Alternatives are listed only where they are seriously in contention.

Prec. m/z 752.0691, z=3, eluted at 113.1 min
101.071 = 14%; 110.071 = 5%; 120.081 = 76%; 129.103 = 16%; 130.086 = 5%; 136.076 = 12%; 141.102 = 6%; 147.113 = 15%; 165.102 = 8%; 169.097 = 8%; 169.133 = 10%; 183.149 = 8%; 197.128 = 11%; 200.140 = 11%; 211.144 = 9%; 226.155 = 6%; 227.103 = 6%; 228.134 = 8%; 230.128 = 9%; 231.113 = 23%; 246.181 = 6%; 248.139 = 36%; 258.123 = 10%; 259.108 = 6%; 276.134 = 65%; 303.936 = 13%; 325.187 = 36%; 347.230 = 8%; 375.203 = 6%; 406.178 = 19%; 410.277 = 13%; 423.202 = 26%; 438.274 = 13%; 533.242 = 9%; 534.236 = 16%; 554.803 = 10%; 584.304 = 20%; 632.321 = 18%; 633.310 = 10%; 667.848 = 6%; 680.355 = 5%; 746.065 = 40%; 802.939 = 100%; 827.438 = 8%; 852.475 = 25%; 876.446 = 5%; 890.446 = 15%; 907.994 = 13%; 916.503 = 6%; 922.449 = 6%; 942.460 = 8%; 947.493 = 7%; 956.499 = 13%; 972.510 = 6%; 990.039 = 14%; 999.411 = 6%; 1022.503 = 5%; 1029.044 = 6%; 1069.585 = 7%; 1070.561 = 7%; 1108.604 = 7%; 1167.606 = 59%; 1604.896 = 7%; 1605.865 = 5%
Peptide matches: {"QFFQVPLNIPKDFFGETVK": "99%"}
PTMs: none; Elemental formula: C109H160N24O28; Share of listed intensity explained: 81%; Backbone bonds with an ion: 12 of 18; From protein: Glutathione S-transferase kappa 1 (Gstk1, Q9DCM2); Protein positions: 75-93; Species: Mus musculus; Precursor neutral mass: 2253.185 Da
Peak assignments:
- y14^2+, 802.939
- immonium F, 120.081
- b2, 276.134
- y10, 1167.606
- prec-18^3+, 746.065
- a2, 248.139
- internal QVP, 325.187
- b3, 423.202
- y15^2+, 852.475
- y10^2+, 584.304
- b3-17, 406.178
- b5-18, 632.321
- y1-18, 129.103
- b4-17, 534.236
- y1, 147.113
- a1, 101.071
- y17^2+, 990.039
- internal QVPL, 438.274
- y16-17^2+, 907.994
- b8-18, 956.499
- internal QV-28, 200.140
- internal VP, 197.128
- b5-17, 633.310
- b2-18, 258.123
- internal VP-28, 169.133
- internal PL, 211.144
- y4-17^2+, 230.128
- y8, 942.460
- y3, 347.230
- y7, 827.438
- internal PL-28, 183.149
- internal QV, 228.134
- b9-18, 1069.585
- y9, 1070.561
- b2-17, 259.108
- internal FQV, 375.203
- y2, 246.181
- internal PK, 226.155
- y16^2+, 916.503
- y1-17, 130.086
- y6, 680.355

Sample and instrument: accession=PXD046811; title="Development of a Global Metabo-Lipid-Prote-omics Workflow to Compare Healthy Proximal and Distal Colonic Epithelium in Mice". organism=Mus musculus. The sample: genotype: wild type; health: healthy. Digestion of the proteins employed trypsin. Which instrument and fragmentation? Q Exactive HF-X and HCD.